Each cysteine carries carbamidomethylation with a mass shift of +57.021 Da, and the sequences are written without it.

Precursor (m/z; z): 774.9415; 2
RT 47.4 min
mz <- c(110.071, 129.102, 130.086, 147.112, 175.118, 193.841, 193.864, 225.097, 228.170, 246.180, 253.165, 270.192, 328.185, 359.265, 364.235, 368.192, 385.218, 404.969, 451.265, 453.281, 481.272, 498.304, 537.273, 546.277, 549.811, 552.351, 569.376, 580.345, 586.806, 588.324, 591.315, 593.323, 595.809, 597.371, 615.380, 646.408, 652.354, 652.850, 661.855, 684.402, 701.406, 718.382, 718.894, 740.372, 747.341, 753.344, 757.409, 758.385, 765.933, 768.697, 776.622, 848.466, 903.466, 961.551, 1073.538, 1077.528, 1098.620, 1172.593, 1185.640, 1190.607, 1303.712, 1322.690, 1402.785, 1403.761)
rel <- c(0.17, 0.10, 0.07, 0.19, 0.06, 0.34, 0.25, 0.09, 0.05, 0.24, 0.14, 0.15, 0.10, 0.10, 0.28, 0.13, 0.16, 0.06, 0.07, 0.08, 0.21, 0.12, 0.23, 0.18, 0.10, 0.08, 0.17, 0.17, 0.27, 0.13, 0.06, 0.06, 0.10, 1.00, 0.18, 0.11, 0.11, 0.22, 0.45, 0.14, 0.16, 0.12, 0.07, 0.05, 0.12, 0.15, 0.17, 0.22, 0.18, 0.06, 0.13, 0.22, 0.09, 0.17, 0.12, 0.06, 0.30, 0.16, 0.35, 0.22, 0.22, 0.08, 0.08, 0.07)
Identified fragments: 661.86 y12^2, 1185.64 y11, 1098.62 y10, 364.24 b3, 586.81 b11-H2O^2, 246.18 y2, 537.27 b10-H2O^2, 1303.71 b12, 848.47 y8, 1190.61 b11, 652.85 y12-H2O^2, 147.11 y1, 546.28 b10^2, 765.93 prec-H2O^2, 961.55 y9, 110.07 immonium H, 701.41 b6, 1172.59 b11-H2O, 588.32 b5, 1073.54 b10-H2O, 646.41 y6, 652.35 b12^2, 359.27 y3, 595.81 b11^2, 129.10 y1-H2O, 549.81 y10^2, 903.47 b8, 225.10 internal-HS, 1322.69 y12, 1402.79 b13, 451.27 b4, 130.09 y1-NH3, 593.32 y11^2, 228.17 y2-H2O
First choice: ILHSHISDTSVIVK
Assignment confidence: 0.99
Modified residues: none; Monoisotopic mass: 1547.8671 Da; Precursor error: +0.8 ppm; Share of listed intensity explained: 54%; Bonds covered: 10 of 13; Protein match: Keratin type II (Krt83, Q61726); Measured neutral mass: 1547.868 Da

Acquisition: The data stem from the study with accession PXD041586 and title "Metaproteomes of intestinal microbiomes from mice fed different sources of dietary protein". Experimental condition: strain: C57BL/6J; material: feces; treatment: 20% casein protein diet. Protease used: trypsin. Fragmentation by HCD; spectra measured on Q Exactive HF.